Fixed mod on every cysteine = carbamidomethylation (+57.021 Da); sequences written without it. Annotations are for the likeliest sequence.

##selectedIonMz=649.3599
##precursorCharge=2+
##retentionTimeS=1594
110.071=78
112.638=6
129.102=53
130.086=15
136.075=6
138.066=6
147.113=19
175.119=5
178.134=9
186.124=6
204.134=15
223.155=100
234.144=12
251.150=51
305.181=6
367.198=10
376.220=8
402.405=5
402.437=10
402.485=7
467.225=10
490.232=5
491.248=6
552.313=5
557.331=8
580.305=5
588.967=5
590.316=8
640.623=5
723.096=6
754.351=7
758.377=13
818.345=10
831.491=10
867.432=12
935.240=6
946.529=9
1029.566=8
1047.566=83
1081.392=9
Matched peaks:
223.155  a(2)
1047.566  y(10)
110.071  imm H
129.102  y(1)-H2O
251.150  b(2)
147.113  y(1)
130.086  y(1)-NH3
234.144  y(2)
831.491  y(8)
467.225  b(4)
946.529  y(9)
1029.566  y(10)-H2O
376.220  y(4)
590.316  y(6)
305.181  y(3)
491.248  y(5)
552.313  a(5)
580.305  b(5)
Proposed peptide: HITDIKVDAASK
P(correct): 99%
Other contenders: -
PTMs: none | Calculated mass: 1296.7038 Da | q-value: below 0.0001 | Observed mass: 1296.705 Da

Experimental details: In terms of species, the sample is from Schistosoma mansoni. Conditions of this sample: material: esophageal fragment; time: adult, 45 days after mouse infection. The digest was prepared with trypsin.